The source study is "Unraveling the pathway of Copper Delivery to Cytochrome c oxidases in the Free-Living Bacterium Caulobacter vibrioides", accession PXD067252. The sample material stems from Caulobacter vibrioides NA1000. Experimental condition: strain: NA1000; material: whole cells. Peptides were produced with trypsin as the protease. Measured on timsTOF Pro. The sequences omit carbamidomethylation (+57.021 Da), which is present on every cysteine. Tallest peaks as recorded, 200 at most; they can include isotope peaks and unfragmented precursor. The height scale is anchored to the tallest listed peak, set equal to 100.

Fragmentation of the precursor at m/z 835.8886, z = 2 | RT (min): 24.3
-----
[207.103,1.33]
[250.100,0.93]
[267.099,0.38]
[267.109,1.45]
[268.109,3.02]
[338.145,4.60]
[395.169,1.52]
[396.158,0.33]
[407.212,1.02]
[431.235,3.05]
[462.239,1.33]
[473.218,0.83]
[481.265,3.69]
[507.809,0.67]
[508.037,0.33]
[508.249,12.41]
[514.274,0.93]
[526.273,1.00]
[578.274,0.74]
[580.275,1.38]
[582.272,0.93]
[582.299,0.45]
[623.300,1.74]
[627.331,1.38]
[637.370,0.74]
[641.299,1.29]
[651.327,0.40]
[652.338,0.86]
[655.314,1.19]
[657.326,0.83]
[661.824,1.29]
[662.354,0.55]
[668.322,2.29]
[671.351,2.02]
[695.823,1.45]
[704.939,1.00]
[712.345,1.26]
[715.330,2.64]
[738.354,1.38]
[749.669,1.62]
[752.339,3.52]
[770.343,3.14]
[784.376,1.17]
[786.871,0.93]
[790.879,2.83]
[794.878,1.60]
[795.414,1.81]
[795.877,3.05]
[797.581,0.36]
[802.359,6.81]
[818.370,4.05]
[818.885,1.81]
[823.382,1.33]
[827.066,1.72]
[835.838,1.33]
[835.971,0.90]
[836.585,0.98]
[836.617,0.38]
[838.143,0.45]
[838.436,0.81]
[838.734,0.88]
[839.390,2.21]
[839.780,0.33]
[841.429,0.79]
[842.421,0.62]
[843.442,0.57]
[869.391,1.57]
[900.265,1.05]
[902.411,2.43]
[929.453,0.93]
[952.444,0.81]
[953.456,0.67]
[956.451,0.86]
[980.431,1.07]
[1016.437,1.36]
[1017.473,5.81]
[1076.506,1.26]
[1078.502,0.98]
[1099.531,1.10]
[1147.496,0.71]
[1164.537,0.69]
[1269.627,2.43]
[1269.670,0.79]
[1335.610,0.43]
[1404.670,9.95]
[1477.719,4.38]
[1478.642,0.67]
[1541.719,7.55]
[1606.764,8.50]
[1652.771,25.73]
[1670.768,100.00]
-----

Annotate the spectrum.
y4 (431.235), y5 (578.274), y6 (715.330), y7 (802.359), y10²⁺ (582.272), y13 (1404.670), y14 (1541.719), b2 (267.109), b3 (338.145), b4 (395.169), b5 (508.249), b6 (655.314), b7 (770.343), b9 (956.451), y5-CH4SO (514.274), y6-CH4SO (651.327), y10-CH4SO (1099.531), y12-CH4SO (1269.627), y14-CH4SO (1477.719), b7-H2O (752.339), b14-H2O (1478.642), precursor (1670.768)

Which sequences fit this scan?
1) EHAGLFDVSHM[+15.9949]GQAR - almost certain, 99%